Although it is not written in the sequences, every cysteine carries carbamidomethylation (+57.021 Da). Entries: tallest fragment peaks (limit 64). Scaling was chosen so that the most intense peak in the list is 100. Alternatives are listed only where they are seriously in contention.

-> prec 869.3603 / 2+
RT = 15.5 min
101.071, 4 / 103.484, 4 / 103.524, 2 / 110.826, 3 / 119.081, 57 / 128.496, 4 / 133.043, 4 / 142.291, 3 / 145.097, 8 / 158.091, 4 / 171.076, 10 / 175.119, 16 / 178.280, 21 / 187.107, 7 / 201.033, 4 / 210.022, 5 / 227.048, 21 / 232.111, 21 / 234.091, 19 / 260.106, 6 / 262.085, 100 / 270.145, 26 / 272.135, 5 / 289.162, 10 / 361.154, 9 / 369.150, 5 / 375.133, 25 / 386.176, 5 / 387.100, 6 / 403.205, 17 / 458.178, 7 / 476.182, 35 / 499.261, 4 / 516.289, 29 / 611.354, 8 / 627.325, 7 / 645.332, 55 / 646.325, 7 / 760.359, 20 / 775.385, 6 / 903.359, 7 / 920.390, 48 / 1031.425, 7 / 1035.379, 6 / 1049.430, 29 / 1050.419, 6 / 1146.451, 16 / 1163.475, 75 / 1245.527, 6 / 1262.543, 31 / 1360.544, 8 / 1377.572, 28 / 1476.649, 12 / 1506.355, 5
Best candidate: TCVDVNECDELNNR
Estimated confidence: almost certain, 99%
PTMs: only the fixed ones | Precursor error: -1.9 ppm | Explained intensity: 74% | From protein: Latent-transforming growth factor beta-binding protein 1 (LTBP1, Q14766) | Species: Homo sapiens | Precursor neutral mass: 1736.706 Da | Termini: one end was not made by the enzyme
Peak annotations: b2 262.085; y9 1163.475; y5 645.332; y7 920.390; b4 476.182; y10 1262.543; y8 1049.430; y4 516.289; y11 1377.572; internal-CVD 375.133; internal-CV-CO 232.111; y6 760.359; a2 234.091; y3 403.205; y9-NH3 1146.451; y1 175.119; y12 1476.649; y2 289.162; b3 361.154; y11-NH3 1360.544; y5-H2O 627.325; y7-NH3 903.359; y8-H2O 1031.425; y10-NH3 1245.527; internal-CV 260.106; y3-NH3 386.176; y2-NH3 272.135; y4-NH3 499.261; imm C(cam) 133.043; y1-NH3 158.091

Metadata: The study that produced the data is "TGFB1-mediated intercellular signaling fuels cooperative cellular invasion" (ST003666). Sample: Homo sapiens. Conditioned media from leader and follower cultures; label-free LC-MS/MS proteomics on Orbitrap Fusion Lumos, searched against human UniProtKB/Swiss-Prot. The sample: material: conditioned medium; strain: follower subpopulation. Digestion protease: trypsin. The spectra come from Thermo Orbitrap Fusion Lumos Tribrid, and fragmentation was by HCD.